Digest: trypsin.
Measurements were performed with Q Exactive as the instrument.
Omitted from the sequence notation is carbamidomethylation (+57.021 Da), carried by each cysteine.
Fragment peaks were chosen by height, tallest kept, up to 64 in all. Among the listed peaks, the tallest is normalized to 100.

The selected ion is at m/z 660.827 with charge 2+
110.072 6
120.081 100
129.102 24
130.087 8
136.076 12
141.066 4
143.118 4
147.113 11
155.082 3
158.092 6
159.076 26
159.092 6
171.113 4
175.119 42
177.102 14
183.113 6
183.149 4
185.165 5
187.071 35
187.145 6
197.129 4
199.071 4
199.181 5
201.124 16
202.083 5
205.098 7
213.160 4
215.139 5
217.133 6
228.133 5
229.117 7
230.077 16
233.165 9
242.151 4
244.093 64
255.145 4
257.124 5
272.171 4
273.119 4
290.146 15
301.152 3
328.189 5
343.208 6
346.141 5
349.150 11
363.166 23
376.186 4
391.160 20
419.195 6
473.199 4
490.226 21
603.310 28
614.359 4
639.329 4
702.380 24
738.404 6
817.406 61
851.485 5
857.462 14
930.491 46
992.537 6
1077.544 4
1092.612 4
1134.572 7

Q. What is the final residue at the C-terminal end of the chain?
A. R, arginine.

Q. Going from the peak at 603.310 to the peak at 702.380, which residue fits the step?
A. Peak-to-peak difference 99.070; matches valine (V), residue mass 99.068.

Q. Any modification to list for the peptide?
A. Reportable modification: yes; deamidation on N11.

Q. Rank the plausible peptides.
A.
1. DAGFVEVIAEN[Deamidated]R [0.99]

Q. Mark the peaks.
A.
| m/z | ion |
|---|---|
| 120.081 | immonium F |
| 158.092 | y1-NH3 |
| 159.076 | a2 |
| 175.119 | y1 |
| 177.102 | internal GF-CO |
| 185.165 | internal VI-CO |
| 187.071 | b2 |
| 201.124 | internal VE-CO |
| 205.098 | internal GF |
| 213.160 | internal VI |
| 229.117 | internal VE |
| 244.093 | b3 |
| 273.119 | y2-NH3 |
| 290.146 | y2 |
| 328.189 | internal VEV |
| 363.166 | a4 |
| 376.186 | internal FVE |
| 391.160 | b4 |
| 473.199 | y4-NH3 |
| 490.226 | b5 |
| 603.310 | y5 |
| 702.380 | y6 |
| 930.491 | y8 |
| 1134.572 | y10 |

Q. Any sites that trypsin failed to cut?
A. Missed sites: 0.

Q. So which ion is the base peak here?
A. m/z 120.081 is immonium F: the immonium ion of phenylalanine.

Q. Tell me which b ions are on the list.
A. b2, b3, b4 and b5.

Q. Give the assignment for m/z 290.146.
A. m/z 290.146: y2, the last 2 residues (NR), charge 1+.